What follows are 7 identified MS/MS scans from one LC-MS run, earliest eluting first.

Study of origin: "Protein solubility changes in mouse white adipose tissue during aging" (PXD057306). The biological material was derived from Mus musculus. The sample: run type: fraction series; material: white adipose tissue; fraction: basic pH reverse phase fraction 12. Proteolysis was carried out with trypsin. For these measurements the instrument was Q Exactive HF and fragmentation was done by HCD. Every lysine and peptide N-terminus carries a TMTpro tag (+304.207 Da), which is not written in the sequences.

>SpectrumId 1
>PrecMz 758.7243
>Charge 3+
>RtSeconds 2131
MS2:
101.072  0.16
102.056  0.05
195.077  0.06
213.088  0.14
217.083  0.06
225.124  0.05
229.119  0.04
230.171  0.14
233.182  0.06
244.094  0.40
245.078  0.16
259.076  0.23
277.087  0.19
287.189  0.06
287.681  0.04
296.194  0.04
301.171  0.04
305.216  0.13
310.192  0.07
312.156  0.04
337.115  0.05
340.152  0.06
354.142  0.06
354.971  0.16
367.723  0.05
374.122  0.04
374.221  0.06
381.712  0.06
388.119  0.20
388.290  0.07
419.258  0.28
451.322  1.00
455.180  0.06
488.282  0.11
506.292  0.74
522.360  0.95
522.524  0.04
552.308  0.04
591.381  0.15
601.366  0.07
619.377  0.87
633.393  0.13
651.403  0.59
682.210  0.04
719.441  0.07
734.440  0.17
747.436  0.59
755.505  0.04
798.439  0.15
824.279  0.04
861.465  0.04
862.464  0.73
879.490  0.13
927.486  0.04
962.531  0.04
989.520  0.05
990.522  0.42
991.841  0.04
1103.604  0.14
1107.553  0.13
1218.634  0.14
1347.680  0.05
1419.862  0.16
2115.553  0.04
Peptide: NSLQDQLDEEM(+15.99)EAK
ID confidence: 0.99
Other candidates: none
Theoretical neutral mass: 2273.1342 Da | Cleavages seen: 13 of 13 | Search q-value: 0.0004 | Organism: Mus musculus | Measured neutral mass: 2273.151 Da
Annotation:
mz,ion
101.072,imm Q
102.056,imm E
217.083,internal-DE-28
229.119,internal-LD
244.094,internal-QD
245.078,internal-DE
259.076,internal-EM(+15.99)-18
277.087,internal-EM(+15.99)
305.216,whole tag
374.122,internal-DEE
419.258,b(1)
451.322,y(1)
488.282,b(2)-18
506.292,b(2)
522.360,y(2)
591.381,a(3)
601.366,b(3)-18
619.377,b(3)
633.393,y(3)-18
651.403,y(3)
719.441,a(4)
734.440,y(4)-64
747.436,b(4)
798.439,y(4)
862.464,b(5)
927.486,y(5)
962.531,a(6)
990.522,b(6)
1103.604,b(7)
1107.553,y(7)-64
1218.634,b(8)
1347.680,b(9)

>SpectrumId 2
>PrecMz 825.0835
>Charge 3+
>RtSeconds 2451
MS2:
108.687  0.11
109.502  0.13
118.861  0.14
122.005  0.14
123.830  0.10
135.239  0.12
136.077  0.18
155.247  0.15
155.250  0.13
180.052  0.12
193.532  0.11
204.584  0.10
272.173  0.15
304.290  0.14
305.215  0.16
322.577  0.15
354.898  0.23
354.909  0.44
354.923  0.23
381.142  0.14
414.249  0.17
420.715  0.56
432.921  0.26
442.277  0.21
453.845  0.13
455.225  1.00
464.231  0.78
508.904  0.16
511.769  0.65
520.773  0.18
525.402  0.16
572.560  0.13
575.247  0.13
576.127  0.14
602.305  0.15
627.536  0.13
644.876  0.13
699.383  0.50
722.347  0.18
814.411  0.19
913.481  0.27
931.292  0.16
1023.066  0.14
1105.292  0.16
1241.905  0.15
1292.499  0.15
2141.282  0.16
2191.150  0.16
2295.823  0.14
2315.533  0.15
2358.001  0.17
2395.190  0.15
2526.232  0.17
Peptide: HPDADSLYVEEVDVGEAAPR
ID confidence: 0.99
Other candidates: none
Theoretical neutral mass: 2472.2093 Da | Cleavages seen: 10 of 19 | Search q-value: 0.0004 | Organism: Mus musculus | Measured neutral mass: 2472.229 Da
Annotation:
mz,ion
136.077,imm Y
272.173,y(2)
305.215,whole tag
414.249,y(4)
420.715,b(5)(2+)
442.277,b(1)
455.225,b(6)-18(2+)
464.231,b(6)(2+)
511.769,b(7)-18(2+)
520.773,b(7)(2+)
602.305,b(8)(2+)
699.383,y(7)
814.411,y(8)
913.481,y(9)

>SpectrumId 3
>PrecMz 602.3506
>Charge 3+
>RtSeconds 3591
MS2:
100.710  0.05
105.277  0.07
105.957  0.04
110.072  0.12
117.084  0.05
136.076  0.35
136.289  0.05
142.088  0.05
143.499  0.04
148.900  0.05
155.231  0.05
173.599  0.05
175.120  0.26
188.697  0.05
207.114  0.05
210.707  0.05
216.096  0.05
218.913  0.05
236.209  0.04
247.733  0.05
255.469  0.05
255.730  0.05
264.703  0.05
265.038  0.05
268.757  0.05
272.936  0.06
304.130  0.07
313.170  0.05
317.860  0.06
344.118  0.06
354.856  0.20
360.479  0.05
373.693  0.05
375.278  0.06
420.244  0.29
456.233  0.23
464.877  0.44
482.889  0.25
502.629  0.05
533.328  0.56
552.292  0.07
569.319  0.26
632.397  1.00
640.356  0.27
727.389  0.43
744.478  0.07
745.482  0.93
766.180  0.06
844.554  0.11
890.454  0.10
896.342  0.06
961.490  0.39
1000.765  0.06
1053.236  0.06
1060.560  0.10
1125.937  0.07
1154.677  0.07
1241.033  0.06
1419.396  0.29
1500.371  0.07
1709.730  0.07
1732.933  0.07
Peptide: DIVLVAYSALGSHR
ID confidence: 0.99
Other candidates: none
Theoretical neutral mass: 1804.0168 Da | Cleavages seen: 11 of 13 | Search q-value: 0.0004 | Organism: Mus musculus | Measured neutral mass: 1804.030 Da
Annotation:
mz,ion
110.072,imm H
136.076,imm Y
175.120,y(1)
420.244,b(1)
456.233,y(4)
533.328,b(2)
552.292,y(5)-17
569.319,y(5)
632.397,b(3)
640.356,y(6)
727.389,y(7)
745.482,b(4)
844.554,b(5)
890.454,y(8)
961.490,y(9)
1060.560,y(10)

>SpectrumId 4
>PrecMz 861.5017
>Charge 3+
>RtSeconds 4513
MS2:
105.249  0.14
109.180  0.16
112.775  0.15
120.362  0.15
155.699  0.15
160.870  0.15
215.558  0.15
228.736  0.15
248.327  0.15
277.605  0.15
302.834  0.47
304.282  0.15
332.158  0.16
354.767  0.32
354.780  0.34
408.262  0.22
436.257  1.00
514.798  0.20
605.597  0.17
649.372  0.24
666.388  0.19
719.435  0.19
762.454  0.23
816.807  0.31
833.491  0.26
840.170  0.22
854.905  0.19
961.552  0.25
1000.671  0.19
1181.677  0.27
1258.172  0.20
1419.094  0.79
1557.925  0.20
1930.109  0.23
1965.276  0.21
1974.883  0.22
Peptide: MVGGIAQIIAAQEEM(+15.99)LRK
ID confidence: 0.90
Other candidates: none
Theoretical neutral mass: 2581.4581 Da | Cleavages seen: 5 of 17 | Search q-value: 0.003 | Organism: Mus musculus | Measured neutral mass: 2581.483 Da
Annotation:
mz,ion
408.262,a(1)
436.257,b(1)
649.372,b(4)
762.454,b(5)
833.491,b(6)
840.170,p-64(3+)
961.552,b(7)

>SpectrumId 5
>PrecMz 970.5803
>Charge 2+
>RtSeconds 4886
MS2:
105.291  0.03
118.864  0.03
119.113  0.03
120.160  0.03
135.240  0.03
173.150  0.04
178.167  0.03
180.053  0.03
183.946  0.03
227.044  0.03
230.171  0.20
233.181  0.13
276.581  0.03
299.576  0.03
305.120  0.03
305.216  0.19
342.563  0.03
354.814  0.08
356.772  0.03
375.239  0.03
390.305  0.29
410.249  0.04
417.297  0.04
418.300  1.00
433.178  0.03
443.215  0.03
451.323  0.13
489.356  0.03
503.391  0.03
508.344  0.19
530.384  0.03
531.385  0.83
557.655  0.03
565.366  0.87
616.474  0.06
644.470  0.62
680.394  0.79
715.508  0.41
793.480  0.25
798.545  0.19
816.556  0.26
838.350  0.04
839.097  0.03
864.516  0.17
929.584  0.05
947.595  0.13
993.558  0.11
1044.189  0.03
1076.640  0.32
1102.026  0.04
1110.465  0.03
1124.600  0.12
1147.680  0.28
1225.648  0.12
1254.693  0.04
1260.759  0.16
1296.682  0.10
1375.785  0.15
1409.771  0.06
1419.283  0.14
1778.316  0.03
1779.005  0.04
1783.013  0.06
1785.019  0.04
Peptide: LLLATMEALNGGK with an M+1 precursor
ID confidence: 0.90
Other candidates: none
Theoretical neutral mass: 1938.1469 Da | Cleavages seen: 12 of 12 | Measured neutral mass: 1939.146 Da (M+1 peak)
Annotation:
mz,ion
305.216,whole tag
390.305,a(1)
418.300,b(1)
433.178,internal-ATME
451.323,y(1)
503.391,a(2)
508.344,y(2)
531.385,b(2)
565.366,y(3)
616.474,a(3)
644.470,b(3)
715.508,b(4)
798.545,b(5)-18
816.556,b(5)
929.584,b(6)-18
947.595,b(6)
1076.640,b(7)
1147.680,b(8)
1260.759,b(9)

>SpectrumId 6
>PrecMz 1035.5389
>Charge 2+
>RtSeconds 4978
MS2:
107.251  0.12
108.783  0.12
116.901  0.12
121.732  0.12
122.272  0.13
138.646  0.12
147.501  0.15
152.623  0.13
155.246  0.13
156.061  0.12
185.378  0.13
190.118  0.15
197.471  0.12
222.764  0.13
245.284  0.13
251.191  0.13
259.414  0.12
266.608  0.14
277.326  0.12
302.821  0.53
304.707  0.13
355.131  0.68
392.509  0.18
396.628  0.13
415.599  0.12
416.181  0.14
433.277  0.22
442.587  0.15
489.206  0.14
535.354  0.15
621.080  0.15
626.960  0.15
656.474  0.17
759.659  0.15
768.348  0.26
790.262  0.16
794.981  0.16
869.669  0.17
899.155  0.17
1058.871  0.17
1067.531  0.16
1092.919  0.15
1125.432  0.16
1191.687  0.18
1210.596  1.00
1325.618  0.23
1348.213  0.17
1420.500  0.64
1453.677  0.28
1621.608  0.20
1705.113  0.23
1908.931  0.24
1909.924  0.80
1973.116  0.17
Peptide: QALQDLLSEYMGNAGR
ID confidence: 0.90
Other candidates: none
Theoretical neutral mass: 2069.0536 Da | Cleavages seen: 5 of 15 | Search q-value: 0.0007 | Organism: Mus musculus | Measured neutral mass: 2069.063 Da
Annotation:
mz,ion
433.277,b(1)
768.348,y(7)
1210.596,y(11)
1325.618,y(12)
1453.677,y(13)

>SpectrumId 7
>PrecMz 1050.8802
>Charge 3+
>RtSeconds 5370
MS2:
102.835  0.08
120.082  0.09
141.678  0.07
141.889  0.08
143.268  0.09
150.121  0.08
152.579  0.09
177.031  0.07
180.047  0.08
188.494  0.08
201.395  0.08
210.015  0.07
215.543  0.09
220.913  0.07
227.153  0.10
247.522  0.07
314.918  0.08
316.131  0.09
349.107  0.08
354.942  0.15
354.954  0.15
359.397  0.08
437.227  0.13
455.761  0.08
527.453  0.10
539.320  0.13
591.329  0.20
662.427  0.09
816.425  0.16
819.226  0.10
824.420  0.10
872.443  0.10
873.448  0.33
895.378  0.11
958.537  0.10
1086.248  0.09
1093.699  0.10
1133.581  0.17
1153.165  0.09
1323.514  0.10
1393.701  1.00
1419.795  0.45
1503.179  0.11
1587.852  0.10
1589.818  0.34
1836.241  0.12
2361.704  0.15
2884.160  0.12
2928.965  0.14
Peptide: AYYNGISLFNNPVPYWEVQPATFR
ID confidence: 0.90
Other candidates: none
Theoretical neutral mass: 3149.5935 Da | Cleavages seen: 7 of 23 | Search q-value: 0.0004 | Organism: Mus musculus | Measured neutral mass: 3149.619 Da
Annotation:
mz,ion
120.082,imm F
539.320,b(2)
591.329,y(5)
816.425,b(4)
873.448,b(5)
1133.581,y(9)
1393.701,y(11)
1589.818,y(13)